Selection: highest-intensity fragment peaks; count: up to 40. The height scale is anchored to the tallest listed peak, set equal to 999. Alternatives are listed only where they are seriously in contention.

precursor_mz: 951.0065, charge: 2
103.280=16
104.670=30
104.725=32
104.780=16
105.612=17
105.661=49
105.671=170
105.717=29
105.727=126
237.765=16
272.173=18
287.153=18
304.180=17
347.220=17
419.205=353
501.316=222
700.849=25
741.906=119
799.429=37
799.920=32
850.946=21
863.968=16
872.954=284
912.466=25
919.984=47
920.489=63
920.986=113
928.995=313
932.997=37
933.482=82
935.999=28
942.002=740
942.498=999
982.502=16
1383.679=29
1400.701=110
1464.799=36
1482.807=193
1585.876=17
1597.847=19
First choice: FRDPQLTSRPSDKTPR
Posterior probability: 90%
Modified residues: none
Cleavages seen: 4 of 15
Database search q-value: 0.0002
Observed mass: 1899.998 Da
Assigned peaks: 272.173 (y2), 287.153 (b2-NH3), 304.180 (b2), 419.205 (b3), 501.316 (y4), 700.849 (b12++), 741.906 (y13++), 799.429 (y14++), 942.002 (p-H2O++), 942.498 (p-NH3++), 1383.679 (b12-NH3), 1400.701 (b12), 1464.799 (y13-H2O), 1482.807 (y13), 1597.847 (y14)

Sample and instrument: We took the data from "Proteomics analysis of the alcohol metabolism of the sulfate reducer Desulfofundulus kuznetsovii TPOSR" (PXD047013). Taxon: Desulfofundulus sp. TPOSR. Experimental condition: strain: TPOSR (DSM 110707); genome: GCF_011393055.1; material: cells; treatment: lactate (20 mM) as electron donor; time: mid-exponential phase. Digestion was done with trypsin. The spectra come from Orbitrap Exploris 480, and fragmentation was by HCD.